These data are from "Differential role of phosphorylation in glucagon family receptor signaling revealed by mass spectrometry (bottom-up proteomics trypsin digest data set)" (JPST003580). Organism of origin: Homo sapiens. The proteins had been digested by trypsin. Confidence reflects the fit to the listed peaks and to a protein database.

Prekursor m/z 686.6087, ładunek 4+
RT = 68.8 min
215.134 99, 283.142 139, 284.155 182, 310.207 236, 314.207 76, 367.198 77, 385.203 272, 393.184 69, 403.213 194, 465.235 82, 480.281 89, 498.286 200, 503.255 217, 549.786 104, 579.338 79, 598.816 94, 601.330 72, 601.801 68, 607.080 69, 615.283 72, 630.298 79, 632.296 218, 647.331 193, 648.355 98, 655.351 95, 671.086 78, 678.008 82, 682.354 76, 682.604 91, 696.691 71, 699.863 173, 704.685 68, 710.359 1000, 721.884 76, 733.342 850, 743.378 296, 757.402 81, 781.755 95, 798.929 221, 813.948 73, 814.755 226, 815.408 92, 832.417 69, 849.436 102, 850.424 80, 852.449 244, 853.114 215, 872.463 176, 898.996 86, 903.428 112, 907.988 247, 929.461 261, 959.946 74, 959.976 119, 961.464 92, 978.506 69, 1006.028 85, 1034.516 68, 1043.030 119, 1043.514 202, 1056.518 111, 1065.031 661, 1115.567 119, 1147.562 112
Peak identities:
b3-H2O	284.155
int(TLV)	314.207
b4-H2O	385.203
b4	403.213
y8++	465.235
b5-H2O	498.286
y4	503.255
y5	632.296
y18+++	678.008
p-NH3++++	682.354
p-NH3++++ M+1	682.604
b13++	699.863
y19+++	710.359
y6	733.342
y20+++	743.378
b15++	798.929
y22+++	814.755
y7	832.417
y23+++	852.449
b16++	872.463
y16++	903.428
b17++	907.988
y8	929.461
y17++	959.976
y19-NH3++	1056.518
y19++	1065.031
y10	1147.562
What it could be:
1) STLTLVPLLGVHEVVFAPVTEEQAR + a calcium ion in place of two protons (+37.947 Da) (site open) - 90%
Measured neutral mass: 2742.406 Da